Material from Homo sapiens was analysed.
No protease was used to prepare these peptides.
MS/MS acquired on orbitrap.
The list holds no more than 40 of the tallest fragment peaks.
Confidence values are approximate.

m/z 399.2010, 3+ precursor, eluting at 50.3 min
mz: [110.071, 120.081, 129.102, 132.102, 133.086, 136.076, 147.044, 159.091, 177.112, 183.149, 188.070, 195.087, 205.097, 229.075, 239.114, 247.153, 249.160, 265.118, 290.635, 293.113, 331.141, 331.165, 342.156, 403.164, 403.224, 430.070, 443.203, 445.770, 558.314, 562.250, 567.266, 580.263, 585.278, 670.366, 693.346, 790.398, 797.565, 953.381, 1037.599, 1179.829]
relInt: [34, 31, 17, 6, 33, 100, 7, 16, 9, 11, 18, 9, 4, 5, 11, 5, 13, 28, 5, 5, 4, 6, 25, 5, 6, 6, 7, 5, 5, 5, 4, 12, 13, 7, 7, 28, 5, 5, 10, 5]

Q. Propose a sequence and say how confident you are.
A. IYEPLHTHW (confidence 99%)

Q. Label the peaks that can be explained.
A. imm H at 110.071; imm Y at 136.076; imm W at 159.091; y1+ at 205.097; internal-HT at 239.114; a2+ at 249.160; internal-YE-CO at 265.118; y4++ at 290.635; internal-YE at 293.113; y2+ at 342.156; y3+ at 443.203; y4-H2O+ at 562.250; y4+ at 580.263; y5+ at 693.346; y6+ at 790.398

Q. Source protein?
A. Membrane progestin receptor alpha (PAQR7, Q86WK9), residues 303 to 311.

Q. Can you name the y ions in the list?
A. y1, y2, y3, y4, y5 and y6.

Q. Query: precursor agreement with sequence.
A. Using the theoretical m/z of 399.2013, one obtains an error of -0.9 ppm.

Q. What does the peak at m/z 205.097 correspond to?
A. The identity of the m/z 205.097 peak is y1+: the last residue (W), charge 1+.